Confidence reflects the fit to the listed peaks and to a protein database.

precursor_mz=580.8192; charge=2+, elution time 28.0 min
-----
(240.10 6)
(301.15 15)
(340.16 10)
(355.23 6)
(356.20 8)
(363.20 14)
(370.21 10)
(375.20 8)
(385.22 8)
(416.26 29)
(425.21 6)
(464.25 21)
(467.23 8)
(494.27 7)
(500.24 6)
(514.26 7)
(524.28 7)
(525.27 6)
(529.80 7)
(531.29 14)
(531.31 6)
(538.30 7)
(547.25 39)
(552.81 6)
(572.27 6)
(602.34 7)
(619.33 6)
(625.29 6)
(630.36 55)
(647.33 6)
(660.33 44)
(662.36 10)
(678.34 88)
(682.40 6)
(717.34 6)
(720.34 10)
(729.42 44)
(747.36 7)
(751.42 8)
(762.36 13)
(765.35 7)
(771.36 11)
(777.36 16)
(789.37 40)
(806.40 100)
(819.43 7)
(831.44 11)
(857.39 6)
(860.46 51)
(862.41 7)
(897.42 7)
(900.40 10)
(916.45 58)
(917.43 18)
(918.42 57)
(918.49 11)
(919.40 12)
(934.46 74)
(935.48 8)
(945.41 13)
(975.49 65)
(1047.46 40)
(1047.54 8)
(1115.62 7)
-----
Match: GKDMVVDIQR [90%]
Modifications: none | Calculated monoisotopic mass: 1159.6019 Da | Precursor error: +18.9 ppm | Matched intensity: 23% | Bonds covered: 6 of 9 | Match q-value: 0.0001 | Source protein: Nuclear migration protein nudC (NUDC, Q9Y266) | Species: Homo sapiens | Measured neutral mass: 1159.624 Da | Stretches of unproven order: G1-K2, I8-R10
Peaks accounted for: 301.15 [b3], 416.26 [y3], 514.26 [y4-NH3], 531.29 [y4], 630.36 [y5], 729.42 [y6], 860.46 [y7], 975.49 [y8]

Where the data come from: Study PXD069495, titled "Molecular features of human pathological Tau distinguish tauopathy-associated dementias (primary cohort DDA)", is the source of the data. Source organism: Homo sapiens. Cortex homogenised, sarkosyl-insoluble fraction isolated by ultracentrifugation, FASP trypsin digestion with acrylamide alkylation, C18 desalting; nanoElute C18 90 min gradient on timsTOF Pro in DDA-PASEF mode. Recorded for this sample: material: cerebral cortex; clinical group: Alzheimer disease; extract: sarkosyl-insoluble fraction. Protein cleavage by trypsin. Instrument for these spectra: timsTOF Pro.